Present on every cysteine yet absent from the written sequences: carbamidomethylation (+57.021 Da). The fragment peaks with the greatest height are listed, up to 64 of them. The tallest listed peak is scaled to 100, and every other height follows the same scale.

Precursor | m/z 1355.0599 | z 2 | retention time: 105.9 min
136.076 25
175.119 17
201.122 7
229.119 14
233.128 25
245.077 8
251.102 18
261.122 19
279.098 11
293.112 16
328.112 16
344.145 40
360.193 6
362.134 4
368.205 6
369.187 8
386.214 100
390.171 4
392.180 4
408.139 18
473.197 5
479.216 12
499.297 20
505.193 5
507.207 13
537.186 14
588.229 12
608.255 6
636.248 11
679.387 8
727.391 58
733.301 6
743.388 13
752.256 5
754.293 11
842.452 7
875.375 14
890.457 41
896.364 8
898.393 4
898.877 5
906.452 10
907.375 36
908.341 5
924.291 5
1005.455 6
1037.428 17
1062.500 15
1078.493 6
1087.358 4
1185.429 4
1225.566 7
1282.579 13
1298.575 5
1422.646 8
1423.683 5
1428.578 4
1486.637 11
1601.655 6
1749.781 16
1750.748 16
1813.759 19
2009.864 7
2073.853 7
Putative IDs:
1. VEDYEPYPDDGM(ox)GYGDYPMLPNR, 99%
Calculated mass: 2708.1047 Da
Bond coverage: 16 of 22
Stretches of unproven order: V1-E2, P8-D9, G11-M12, G15-D16, P18-M19, P21-N22
Peak annotations: 136.076 (imm Y), 175.119 (y1), 201.122 (a2), 229.119 (b2), 233.128 (internal PY-CO), 245.077 (internal ED), 251.102 (internal DY-CO), 261.122 (internal PY), 279.098 (internal DY), 293.112 (internal YE), 328.112 (internal PDD), 344.145 (b3), 368.205 (y3-H2O), 369.187 (y3-NH3), 386.214 (y3), 408.139 (internal EDY), 479.216 (a4), 499.297 (y4), 505.193 (internal DYEP), 507.207 (b4), 588.229 (internal PYPDD), 608.255 (a5), 636.248 (b5), 727.391 (y6), 733.301 (b6), 875.375 (y16-CH4SO++), 890.457 (y7), 896.364 (b7), 898.877 (y16-NH3++), 907.375 (y16++), 1037.428 (y18++), 1062.500 (y9), 1225.566 (y10), 1282.579 (y11), 1422.646 (y13-CH4SO), 1486.637 (y13), 1601.655 (y14), 1813.759 (y16), 2009.864 (y18-CH4SO), 2073.853 (y18)

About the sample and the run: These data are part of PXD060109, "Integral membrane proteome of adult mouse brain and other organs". Biological source: Mus musculus. Conditions of this sample: genotype: wild type; material: heart; extract: integral membrane fraction (carbonate-extracted); time: adult. Proteins were proteolysed with trypsin.